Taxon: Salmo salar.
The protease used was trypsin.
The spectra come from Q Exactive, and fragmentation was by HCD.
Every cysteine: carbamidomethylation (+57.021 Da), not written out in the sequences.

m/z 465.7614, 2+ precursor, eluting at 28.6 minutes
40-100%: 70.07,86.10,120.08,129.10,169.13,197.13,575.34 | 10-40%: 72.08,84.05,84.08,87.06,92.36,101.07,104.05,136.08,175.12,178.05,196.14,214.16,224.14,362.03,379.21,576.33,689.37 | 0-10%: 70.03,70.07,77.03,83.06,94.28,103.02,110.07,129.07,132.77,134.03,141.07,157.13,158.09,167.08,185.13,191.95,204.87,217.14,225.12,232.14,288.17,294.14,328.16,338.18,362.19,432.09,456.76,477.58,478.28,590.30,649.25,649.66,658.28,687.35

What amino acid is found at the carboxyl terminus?
Arginine, R.

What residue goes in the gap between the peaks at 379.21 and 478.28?
For a gap of 99.07, the match is valine (V), with residue mass 99.07.

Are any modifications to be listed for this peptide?
No modifications to list.

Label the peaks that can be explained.
- y1, 175.12
- y2, 232.14
- y3, 379.21
- y4, 478.28
- y5, 575.34
- y5++, 288.17
- y6, 689.37
- y1-NH3, 158.09
- y3-NH3, 362.19
- b2-H2O, 224.14
- b2-NH3, 225.12
- b3-H2O, 338.18
- a1, 101.07
- a2, 214.16
- precursor-H2O++, 456.76
- internal PV-CO, 169.13
- internal PV, 197.13
- imm. P, 70.07
- imm. V, 72.08
- imm. Q-NH3, 84.05
- imm. L/I, 86.10
- imm. N, 87.06
- imm. F, 120.08

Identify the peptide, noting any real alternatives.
{"QLNPVFGR": "99%"}

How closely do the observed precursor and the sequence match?
Error in ppm: -0.1 (calculated m/z 465.7614).

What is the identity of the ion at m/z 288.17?
The ion y5++ gives the peak at m/z 288.17; it corresponds to the last 5 residues (PVFGR), charge 2+.